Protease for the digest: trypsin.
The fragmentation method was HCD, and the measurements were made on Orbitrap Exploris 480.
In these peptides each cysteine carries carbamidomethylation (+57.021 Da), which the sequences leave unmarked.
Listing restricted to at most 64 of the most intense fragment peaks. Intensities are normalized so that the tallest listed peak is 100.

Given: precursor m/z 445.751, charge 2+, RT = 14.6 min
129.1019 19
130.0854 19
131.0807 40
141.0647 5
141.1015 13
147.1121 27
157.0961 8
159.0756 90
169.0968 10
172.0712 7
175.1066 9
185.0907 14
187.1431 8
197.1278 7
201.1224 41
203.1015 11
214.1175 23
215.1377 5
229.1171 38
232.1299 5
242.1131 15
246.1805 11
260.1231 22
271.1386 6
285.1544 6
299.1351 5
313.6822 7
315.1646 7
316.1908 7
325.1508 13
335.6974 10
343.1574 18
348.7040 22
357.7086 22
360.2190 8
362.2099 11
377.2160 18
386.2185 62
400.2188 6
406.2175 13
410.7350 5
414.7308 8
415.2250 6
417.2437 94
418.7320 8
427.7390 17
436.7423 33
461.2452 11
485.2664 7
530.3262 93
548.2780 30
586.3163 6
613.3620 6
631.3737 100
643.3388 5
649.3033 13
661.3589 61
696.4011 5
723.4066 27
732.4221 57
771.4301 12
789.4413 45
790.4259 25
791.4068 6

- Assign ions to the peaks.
  y(1) +K (147.1121), y(2) +V (246.1805), y(3) +N (360.2190), y(4) +G (417.2437), y(5) +I (530.3262), y(6) +T (631.3737), y(6)++ (316.1908), y(7) +T (732.4221), y(8) +G (789.4413), b(2) +TG (159.0756), b(3) +T (260.1231), y(1)-H2O (129.1019), y(1)-NH3 (130.0854), y(4)-NH3 (400.2188), y(6)-H2O (613.3620), y(7)-H2O++ (357.7086), y(8)-H2O (771.4301), y(8)-H2O++ (386.2185), b(2)-H2O (141.0647), b(3)-H2O (242.1131), b(4)-H2O (343.1574), a(2) (131.0807), a(3) (232.1299), precursor-H2O++ (436.7423), int(GN) (172.0712), int(TT-CO) (175.1066), int(TT-H2O) (185.0907), int(TI-CO) (187.1431), int(TI-H2O) (197.1278), int(TT) (203.1015), int(NV) (214.1175), int(TI) (215.1377), int(GNV) (271.1386), int(IGN) (285.1544)

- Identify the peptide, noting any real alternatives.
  {"TGTTIGNVK": "near certain, 99%"}

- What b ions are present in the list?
  b2 and b3.

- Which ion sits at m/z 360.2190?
  That peak, m/z 360.2190, is y(3): the last 3 residues (NVK), charge 1+.